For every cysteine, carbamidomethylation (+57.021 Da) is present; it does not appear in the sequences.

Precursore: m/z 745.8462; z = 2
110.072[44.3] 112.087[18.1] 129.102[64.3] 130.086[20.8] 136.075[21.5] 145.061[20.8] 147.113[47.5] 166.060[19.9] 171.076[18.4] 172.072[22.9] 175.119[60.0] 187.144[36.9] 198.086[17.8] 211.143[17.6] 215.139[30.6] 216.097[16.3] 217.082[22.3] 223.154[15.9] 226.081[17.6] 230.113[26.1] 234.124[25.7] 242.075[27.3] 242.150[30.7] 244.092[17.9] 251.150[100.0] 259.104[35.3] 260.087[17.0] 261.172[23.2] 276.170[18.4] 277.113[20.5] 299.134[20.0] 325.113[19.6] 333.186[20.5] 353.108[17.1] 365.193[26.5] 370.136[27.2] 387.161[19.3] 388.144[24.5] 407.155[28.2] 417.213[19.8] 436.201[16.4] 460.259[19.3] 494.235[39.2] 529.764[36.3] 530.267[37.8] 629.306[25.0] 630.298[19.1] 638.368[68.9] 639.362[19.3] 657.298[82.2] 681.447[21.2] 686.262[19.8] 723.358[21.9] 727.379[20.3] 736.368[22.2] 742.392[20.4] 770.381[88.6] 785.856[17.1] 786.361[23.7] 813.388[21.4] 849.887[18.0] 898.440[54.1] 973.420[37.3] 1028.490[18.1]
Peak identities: 251.150 = b2, 770.381 = b6, 657.298 = b5, 898.440 = b7, 110.072 = immonium H, 494.235 = b4, 259.104 = y3-H2O, 407.155 = int(NEY), 365.193 = b3, 629.306 = a5, 388.144 = y4-NH3, 136.075 = immonium Y, 145.061 = y2-H2O, 277.113 = y3, 742.392 = a6, 387.161 = y4-H2O, 260.087 = y3-NH3, 223.154 = a2
Matches:
* LHNEYLQSTQNGS (confidence 99%)
Monoisotopic mass: 1489.6797 Da | Precursor error: -1.3 ppm | Share of listed intensity explained: 37% | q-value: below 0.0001 | Protein match: Cysteine--tRNA ligase, cytoplasmic (cars1, E7FDV9) | Measured neutral mass: 1489.678 Da | Order not fixed by the main ion series: L1-H2, S8-Q10, N11-S13

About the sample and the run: The analysed material came from Danio rerio. Conditions of this sample: material: whole brain homogenate. The proteins were cleaved with trypsin. MS used: Q Exactive.